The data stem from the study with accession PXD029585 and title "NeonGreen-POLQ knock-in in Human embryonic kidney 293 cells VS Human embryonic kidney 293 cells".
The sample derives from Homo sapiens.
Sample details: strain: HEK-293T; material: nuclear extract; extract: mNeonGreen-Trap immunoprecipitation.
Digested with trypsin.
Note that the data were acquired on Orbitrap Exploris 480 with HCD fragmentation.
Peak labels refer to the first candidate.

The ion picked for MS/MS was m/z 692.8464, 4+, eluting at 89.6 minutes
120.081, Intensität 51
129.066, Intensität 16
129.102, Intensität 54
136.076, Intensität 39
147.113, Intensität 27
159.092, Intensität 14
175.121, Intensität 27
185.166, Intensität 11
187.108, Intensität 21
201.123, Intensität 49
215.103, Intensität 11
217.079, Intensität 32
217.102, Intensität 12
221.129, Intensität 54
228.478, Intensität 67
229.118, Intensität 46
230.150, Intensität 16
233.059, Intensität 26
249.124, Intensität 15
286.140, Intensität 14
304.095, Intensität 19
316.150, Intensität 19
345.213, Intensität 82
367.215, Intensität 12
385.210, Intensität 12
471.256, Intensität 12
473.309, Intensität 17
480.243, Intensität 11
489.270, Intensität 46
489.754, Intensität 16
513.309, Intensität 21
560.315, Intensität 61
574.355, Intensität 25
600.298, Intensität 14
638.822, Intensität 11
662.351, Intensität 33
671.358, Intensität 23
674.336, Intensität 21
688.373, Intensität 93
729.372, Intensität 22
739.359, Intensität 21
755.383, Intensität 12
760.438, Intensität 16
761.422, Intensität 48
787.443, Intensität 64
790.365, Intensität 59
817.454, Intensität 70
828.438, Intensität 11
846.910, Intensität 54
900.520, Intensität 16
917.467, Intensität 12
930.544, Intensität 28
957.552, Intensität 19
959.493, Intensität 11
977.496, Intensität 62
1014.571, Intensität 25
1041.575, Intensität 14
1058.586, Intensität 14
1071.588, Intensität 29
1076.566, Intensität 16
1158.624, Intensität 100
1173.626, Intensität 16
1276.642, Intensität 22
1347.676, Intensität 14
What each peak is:
| m/z | ion |
|---|---|
| 147.113 | y1 +K |
| 345.213 | y3 +PT |
| 473.309 | y4 +K |
| 574.355 | y5 +T |
| 760.438 | y6 +W |
| 817.454 | y7 +G |
| 930.544 | y8 +L |
| 1173.626 | y10 +DQ |
| 1276.642 | y11 +C |
| 638.822 | y11²⁺ |
| 1347.676 | y12 +A |
| 674.336 | y12²⁺ |
| 790.365 | y14²⁺ +CE |
| 846.910 | y15²⁺ +L |
| 249.124 | b2 +TF |
| 662.351 | b6 |
| 761.422 | b7 +V |
| 977.496 | b9 +TD |
| 1076.566 | b10 +V |
| 129.102 | y1-H2O |
| 230.150 | y2-H2O |
| 1041.575 | y9-NH3 |
| 959.493 | b9-H2O |
| 480.243 | b9-H2O²⁺ |
| 221.129 | a2 |
| 187.108 | int DV-CO |
| 201.123 | int VT |
| 215.103 | int DV |
| 217.102 | int LC |
| 229.118 | int DL |
| 233.059 | int CE |
| 286.140 | int DLG |
| 304.095 | int CEA |
| 316.150 | int VTD |
| 385.210 | int DLGV |
| 120.081 | imm F |
| 159.092 | imm W |
Candidate peptides:
#1 TFKDLGVTDVLCEACDQLGWTKPTK, 0.99
Modified residues: none
Precursor mass error: +0.1 ppm
Share of listed intensity explained: 57%
Backbone bonds with an ion: 16 of 24
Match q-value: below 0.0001
Neutral mass: 2767.356 Da
Order not shown by the fragments: T1-F2, K3-G6, T8-D9, C12-E13, D16-Q17, P23-T24